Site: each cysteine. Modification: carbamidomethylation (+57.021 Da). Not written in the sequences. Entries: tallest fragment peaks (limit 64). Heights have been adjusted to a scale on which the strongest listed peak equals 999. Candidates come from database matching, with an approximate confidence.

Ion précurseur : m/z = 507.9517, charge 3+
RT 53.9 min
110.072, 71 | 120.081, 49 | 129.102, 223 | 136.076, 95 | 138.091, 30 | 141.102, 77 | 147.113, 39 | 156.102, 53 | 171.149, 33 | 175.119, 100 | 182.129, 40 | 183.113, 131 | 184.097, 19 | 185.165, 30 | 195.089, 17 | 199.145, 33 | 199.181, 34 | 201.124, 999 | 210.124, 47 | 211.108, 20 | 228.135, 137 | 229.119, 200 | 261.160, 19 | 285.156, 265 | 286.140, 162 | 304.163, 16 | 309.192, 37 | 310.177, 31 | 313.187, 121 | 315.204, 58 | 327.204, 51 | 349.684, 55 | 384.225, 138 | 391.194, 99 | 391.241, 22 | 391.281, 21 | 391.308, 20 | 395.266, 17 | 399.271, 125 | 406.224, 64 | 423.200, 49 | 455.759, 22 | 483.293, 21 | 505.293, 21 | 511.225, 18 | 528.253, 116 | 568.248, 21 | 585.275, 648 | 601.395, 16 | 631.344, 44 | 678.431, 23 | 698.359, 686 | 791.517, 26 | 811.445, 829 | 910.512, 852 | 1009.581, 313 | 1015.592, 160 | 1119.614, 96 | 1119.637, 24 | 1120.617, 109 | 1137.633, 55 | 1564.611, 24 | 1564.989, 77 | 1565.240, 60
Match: DLGVQVVILGHSER
Match probability: 0.99
PTMs: none | Formula: C66H112N20O21 | Calculated mass: 1520.8311 Da | Mass error: +1.4 ppm | Explained intensity: 76% | Measured neutral mass: 1520.833 Da | Order not fixed by the main ion series: D1-L2
Peak labels: y1+ 175.119 | y2+ 304.163 | y3+ 391.194 | y4+ 528.253 | y5+ 585.275 | y6+ 698.359 | y6++ 349.684 | y7+ 811.445 | y7++ 406.224 | y8+ 910.512 | y8++ 455.759 | y9+ 1009.581 | y9++ 505.293 | y10+ 1137.633 | b2+ 229.119 | b3+ 286.140 | y4-NH3+ 511.225 | y5-NH3+ 568.248 | y10-H2O+ 1119.637 | y10-NH3+ 1120.617 | b2-H2O+ 211.108 | a2+ 201.124 | internal-VV-CO 171.149 | internal-GH 195.089 | internal-VV 199.145 | internal-VQ 228.135 | internal-GVQ 285.156 | internal-VQV 327.204 | internal-GVQV 384.225 | Imm-H 110.072

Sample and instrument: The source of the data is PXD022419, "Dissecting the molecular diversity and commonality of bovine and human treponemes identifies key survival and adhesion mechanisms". Conditions of this sample: organism: Treponema phagedenis; material: cell pellet. Enzymatic digestion was performed using trypsin. Measured on Q Exactive.